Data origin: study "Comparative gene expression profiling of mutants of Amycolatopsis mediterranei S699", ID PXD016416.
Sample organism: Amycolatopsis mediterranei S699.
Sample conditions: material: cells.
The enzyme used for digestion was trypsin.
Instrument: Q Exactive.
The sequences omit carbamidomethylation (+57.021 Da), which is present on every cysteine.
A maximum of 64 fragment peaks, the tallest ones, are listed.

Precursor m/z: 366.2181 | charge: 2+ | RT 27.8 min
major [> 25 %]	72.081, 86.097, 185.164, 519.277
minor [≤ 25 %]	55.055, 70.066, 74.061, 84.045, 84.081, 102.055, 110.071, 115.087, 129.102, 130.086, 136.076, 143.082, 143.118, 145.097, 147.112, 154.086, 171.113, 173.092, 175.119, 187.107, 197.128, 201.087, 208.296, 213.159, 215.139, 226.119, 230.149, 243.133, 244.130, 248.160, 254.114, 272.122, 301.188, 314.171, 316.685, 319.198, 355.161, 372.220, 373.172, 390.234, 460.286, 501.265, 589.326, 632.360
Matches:
1) VLEAATK (0.99)
Modifications: none
Error: -1.2 ppm
Protein match: Pyruvate dehydrogenase E1 component (aceE, A0A9R0NTZ8)
Species: Amycolatopsis mediterranei
Observed mass: 730.422 Da
Peak annotations:
m/z 72.081: V immonium
m/z 74.061: T immonium
m/z 84.045: E-H2O immonium
m/z 84.081: K-NH3 immonium
m/z 86.097: L/I immonium
m/z 102.055: E immonium
m/z 115.087: int AA-CO
m/z 129.102: y1-H2O
m/z 130.086: y1-NH3
m/z 143.082: int AA
m/z 145.097: int AT-CO
m/z 147.112: y1
m/z 173.092: int AT
m/z 185.164: a2
m/z 187.107: y4-NH3++
m/z 201.087: int EA
m/z 213.159: b2
m/z 215.139: int LE-CO
m/z 226.119: int AAT-H2O
m/z 230.149: y2-H2O
m/z 243.133: int LE
m/z 244.130: int AAT
m/z 248.160: y2
m/z 254.114: int EAA-H2O
m/z 272.122: int EAA
m/z 301.188: y3-H2O
m/z 314.171: int LEA
m/z 316.685: y6++
m/z 319.198: y3
m/z 372.220: y4-H2O
m/z 373.172: int EAAT
m/z 390.234: y4
m/z 501.265: y5-H2O
m/z 519.277: y5
m/z 632.360: y6